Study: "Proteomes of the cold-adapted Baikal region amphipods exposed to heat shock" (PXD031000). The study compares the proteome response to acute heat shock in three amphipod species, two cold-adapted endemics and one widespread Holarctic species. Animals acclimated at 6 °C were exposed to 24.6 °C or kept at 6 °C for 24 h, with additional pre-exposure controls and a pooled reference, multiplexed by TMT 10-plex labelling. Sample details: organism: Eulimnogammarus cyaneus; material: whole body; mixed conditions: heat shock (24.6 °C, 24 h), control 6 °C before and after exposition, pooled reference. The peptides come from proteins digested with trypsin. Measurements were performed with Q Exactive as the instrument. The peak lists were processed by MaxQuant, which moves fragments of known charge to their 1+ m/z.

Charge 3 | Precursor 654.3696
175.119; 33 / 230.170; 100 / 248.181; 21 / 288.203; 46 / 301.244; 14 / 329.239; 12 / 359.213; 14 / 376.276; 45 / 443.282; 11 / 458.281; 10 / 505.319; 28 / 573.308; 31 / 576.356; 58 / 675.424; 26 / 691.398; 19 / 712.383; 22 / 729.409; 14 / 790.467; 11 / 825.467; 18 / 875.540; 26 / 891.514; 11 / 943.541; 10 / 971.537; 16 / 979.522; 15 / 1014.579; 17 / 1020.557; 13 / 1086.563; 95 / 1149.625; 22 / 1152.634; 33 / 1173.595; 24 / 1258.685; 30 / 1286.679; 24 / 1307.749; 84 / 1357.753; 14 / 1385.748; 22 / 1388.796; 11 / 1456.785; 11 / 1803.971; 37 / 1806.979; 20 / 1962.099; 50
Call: (+229.16)-EVDRLEDSLVAEK(+229.16), 0.99
Modified residues: a TMT 6/10/11-plex tag on the N-terminus and a TMT 6/10/11-plex tag on K13; Elemental formula: C79[13C]8H147N19[15N]2O29; Monoisotopic mass: 1960.0883 Da; Mass error: -0.7 ppm; Explained intensity: 58%; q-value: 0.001; Precursor neutral mass: 1960.087 Da
Assignments: y_1 at 376.276; y_2 at 505.319; y_3 at 576.356; y_4 at 675.424; y_6 at 875.540; y_10 at 1388.796; b_1 at 359.213; b_2 at 458.281; b_3 at 573.308; b_4 at 729.409; b_6 at 971.537; b_7 at 1086.563; b_8 at 1173.595; b_9 at 1286.679; b_10 at 1385.748; b_11 at 1456.785; b_4-NH3 at 712.383; b_5-NH3 at 825.467; a_6 at 943.541; a_9 at 1258.685; a_10 at 1357.753; tag ion at 230.170